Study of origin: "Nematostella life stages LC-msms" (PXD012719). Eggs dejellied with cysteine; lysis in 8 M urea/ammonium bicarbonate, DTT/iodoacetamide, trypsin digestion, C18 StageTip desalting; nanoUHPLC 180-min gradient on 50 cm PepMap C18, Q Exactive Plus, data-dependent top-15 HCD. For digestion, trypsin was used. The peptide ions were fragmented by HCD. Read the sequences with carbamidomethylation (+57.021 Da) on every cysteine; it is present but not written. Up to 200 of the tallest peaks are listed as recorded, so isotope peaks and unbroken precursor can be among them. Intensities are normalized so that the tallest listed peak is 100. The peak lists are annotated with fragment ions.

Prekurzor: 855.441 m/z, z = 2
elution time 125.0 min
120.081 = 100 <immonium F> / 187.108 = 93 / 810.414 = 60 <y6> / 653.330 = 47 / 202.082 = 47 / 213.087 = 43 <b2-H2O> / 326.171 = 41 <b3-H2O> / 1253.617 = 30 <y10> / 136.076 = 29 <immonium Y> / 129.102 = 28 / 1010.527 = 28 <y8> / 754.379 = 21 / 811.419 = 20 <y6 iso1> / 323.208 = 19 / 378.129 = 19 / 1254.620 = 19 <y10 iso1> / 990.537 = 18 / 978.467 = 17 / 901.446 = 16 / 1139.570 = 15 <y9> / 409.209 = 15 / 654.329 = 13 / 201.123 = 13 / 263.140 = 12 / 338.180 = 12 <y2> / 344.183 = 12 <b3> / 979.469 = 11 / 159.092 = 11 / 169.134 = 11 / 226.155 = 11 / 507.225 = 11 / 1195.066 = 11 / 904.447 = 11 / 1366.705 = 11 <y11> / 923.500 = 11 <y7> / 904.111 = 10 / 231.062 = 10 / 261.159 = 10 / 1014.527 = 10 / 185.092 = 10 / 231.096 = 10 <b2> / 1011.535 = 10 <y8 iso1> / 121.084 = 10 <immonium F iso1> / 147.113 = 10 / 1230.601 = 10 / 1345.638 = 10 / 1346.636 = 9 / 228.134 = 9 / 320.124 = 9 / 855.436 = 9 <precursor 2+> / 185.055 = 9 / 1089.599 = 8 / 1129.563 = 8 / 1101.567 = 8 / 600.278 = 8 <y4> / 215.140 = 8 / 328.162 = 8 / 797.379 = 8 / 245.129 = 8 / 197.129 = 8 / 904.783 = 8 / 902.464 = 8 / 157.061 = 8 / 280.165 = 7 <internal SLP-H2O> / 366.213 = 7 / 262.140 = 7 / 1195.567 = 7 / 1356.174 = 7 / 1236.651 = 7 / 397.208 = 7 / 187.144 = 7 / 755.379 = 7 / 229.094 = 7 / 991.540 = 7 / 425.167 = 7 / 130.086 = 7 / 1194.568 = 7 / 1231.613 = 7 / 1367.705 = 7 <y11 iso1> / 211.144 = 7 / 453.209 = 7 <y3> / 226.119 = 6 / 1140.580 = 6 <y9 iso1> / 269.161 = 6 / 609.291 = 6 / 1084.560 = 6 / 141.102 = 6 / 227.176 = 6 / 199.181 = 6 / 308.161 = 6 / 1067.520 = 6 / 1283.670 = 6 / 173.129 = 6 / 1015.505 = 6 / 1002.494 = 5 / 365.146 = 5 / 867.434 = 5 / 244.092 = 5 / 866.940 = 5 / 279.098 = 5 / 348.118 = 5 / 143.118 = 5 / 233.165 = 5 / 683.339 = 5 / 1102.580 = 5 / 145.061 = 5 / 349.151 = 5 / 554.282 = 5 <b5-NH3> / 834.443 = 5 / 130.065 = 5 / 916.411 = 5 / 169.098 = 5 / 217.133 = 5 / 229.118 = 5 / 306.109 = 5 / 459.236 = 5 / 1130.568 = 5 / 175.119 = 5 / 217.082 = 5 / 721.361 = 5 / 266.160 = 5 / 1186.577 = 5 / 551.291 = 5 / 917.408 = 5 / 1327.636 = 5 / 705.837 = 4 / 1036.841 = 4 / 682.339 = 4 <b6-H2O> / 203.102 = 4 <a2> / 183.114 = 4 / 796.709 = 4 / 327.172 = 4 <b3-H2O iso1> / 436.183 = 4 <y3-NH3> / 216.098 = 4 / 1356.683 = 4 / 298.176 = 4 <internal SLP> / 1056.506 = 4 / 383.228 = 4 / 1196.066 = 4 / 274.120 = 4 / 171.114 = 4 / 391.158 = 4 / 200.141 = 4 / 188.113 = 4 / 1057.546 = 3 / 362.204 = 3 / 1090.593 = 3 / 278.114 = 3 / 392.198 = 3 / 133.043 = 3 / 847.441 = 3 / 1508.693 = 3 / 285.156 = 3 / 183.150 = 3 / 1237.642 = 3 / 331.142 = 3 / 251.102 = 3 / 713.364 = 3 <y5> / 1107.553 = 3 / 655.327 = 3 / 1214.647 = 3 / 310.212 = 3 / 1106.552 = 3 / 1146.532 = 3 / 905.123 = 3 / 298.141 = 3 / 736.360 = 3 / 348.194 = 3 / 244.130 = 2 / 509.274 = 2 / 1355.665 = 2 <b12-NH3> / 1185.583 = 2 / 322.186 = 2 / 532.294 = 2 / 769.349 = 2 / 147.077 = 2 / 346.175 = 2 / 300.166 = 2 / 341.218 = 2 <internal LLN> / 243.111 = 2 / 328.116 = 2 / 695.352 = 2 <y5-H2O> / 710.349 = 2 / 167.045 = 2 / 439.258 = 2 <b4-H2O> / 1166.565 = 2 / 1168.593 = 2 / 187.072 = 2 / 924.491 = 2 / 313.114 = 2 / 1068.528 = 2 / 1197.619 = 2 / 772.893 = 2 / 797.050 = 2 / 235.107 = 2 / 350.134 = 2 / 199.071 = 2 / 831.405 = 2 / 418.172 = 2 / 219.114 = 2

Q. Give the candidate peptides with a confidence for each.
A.
#1 ETLLNESLPLFDRY	high, 99%

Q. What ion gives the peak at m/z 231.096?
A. Ion b2 is the peak at m/z 231.096: the first 2 residues (ET), charge 1+.

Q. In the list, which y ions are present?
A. y2, y3, y4, y5, y6, y7, y8, y9, y10 and y11.